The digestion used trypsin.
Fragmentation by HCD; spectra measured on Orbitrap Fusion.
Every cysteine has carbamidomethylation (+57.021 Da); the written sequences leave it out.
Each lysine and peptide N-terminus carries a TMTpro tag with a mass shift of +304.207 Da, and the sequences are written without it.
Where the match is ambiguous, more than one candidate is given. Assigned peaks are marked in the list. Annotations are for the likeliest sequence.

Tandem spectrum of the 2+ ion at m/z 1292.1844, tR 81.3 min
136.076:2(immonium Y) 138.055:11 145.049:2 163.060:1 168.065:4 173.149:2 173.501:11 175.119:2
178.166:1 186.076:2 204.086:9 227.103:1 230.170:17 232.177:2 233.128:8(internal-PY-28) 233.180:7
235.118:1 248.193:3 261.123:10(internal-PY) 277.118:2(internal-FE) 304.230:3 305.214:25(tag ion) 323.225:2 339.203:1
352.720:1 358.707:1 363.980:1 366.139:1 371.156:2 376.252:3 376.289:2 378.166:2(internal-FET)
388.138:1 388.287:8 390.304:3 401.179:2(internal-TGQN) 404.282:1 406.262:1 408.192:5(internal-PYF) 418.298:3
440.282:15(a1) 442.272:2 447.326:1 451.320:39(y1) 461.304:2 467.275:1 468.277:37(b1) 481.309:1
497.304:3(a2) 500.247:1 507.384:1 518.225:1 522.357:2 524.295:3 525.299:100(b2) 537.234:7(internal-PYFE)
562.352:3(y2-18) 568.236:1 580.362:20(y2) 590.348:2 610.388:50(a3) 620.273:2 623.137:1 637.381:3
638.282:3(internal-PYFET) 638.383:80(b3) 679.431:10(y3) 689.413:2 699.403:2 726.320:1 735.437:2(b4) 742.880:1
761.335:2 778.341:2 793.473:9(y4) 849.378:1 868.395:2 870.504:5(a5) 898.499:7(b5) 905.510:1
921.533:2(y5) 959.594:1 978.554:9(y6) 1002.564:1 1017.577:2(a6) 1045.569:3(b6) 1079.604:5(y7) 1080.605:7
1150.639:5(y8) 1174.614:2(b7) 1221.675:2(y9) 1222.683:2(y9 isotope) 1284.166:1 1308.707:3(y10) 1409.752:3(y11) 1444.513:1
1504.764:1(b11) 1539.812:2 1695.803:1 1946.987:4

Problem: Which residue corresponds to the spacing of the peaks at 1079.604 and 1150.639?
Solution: Gap 71.035: alanine (A), residue mass 71.037.

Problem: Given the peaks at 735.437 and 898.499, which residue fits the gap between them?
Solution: The spacing comes out at 163.062. That corresponds to tyrosine (Y), residue mass 163.063.

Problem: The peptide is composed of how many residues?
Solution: It has 18 residues.

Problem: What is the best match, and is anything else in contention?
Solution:
  YGIPYFETSAATGQNVEK	confident

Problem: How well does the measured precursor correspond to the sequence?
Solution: m/z calculated: 1292.1830. Resulting error: +1.1 ppm.